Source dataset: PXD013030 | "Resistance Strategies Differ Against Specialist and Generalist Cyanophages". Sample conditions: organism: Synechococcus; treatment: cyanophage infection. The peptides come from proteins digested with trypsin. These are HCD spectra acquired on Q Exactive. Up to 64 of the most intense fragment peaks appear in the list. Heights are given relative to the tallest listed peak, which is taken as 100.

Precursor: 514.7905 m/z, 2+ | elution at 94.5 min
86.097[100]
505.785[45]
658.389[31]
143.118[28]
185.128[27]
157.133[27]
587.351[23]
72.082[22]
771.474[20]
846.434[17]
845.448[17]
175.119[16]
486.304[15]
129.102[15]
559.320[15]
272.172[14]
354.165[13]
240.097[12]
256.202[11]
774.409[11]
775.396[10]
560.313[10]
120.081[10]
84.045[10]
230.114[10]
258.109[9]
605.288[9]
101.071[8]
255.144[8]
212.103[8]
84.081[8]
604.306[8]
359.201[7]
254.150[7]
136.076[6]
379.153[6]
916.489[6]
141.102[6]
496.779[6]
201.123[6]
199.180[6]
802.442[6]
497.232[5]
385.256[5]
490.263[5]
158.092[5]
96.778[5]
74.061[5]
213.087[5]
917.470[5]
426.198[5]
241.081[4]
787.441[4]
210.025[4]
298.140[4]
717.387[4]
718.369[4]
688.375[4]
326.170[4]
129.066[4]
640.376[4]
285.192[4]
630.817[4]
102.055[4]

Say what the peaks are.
[(175.12, "y1 +R"), (272.17, "y2 +P"), (385.26, "y3 +L"), (486.30, "y4 +T"), (587.35, "y5 +T"), (658.39, "y6 +A"), (771.47, "y7 +L"), (258.11, "b2 +QE"), (158.09, "y1-NH3"), (255.14, "y2-NH3"), (640.38, "y6-H2O"), (240.10, "b2-H2O"), (241.08, "b2-NH3"), (354.17, "b3-NH3"), (101.07, "a1"), (230.11, "a2"), (505.79, "prec-H2O^2"), (157.13, "internal-LA-CO"), (185.13, "internal-LA"), (74.06, "immonium T"), (84.05, "immonium E-H2O"), (86.10, "immonium L/I"), (102.06, "immonium E")]

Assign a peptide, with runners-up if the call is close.
QELATTLPR (99%)

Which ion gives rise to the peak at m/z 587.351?
m/z 587.351, ion y5, the last 5 residues (TTLPR), charge 1+.